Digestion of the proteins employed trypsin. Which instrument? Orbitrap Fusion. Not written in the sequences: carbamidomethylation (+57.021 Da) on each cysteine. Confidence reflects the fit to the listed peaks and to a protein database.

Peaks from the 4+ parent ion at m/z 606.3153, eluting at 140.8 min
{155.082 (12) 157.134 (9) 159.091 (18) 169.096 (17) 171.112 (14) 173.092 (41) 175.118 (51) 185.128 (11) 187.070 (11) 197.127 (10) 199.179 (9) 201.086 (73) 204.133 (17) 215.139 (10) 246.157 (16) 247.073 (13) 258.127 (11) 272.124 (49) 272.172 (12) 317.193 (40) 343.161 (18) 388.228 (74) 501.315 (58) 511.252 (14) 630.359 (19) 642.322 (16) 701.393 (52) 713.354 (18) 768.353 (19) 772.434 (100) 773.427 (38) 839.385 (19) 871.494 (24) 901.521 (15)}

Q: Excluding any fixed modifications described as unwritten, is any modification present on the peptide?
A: No reportable modification.

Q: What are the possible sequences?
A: AEAAWLAPALNDADAAVAAELAAAR (prob. 0.99)

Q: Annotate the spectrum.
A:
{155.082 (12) [none] 157.134 (9) [int LA-CO] 159.091 (18) [imm(W)] 169.096 (17) [int AP] 171.112 (14) [int AV] 173.092 (41) [a2] 175.118 (51) [y1] 185.128 (11) [int LA] 187.070 (11) [int DA] 197.127 (10) [none] 199.179 (9) [none] 201.086 (73) [b2] 204.133 (17) [none] 215.139 (10) [none] 246.157 (16) [y2] 247.073 (13) [none] 258.127 (11) [none] 272.124 (49) [b3] 272.172 (12) [none] 317.193 (40) [y3] 343.161 (18) [b4] 388.228 (74) [y4] 501.315 (58) [y5] 511.252 (14) [int PALND] 630.359 (19) [y6] 642.322 (16) [b6] 701.393 (52) [y7] 713.354 (18) [b7] 768.353 (19) [none] 772.434 (100) [y8] 773.427 (38) [none] 839.385 (19) [none] 871.494 (24) [y9] 901.521 (15) [none]}

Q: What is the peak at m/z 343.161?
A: Assignment for m/z 343.161: b4, i.e. the first 4 residues (AEAA), charge 1+.

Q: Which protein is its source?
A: Glutamate-ammonia ligase adenylyltransferase (glnE, Q5LQG7, Ruegeria pomeroyi), residues 53 to 77.

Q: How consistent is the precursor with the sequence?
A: Calculated m/z 606.3145 implies an error of +1.3 ppm.

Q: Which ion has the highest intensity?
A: At m/z 772.434 the ion is y8, which denotes the last 8 residues (AAELAAAR), charge 1+.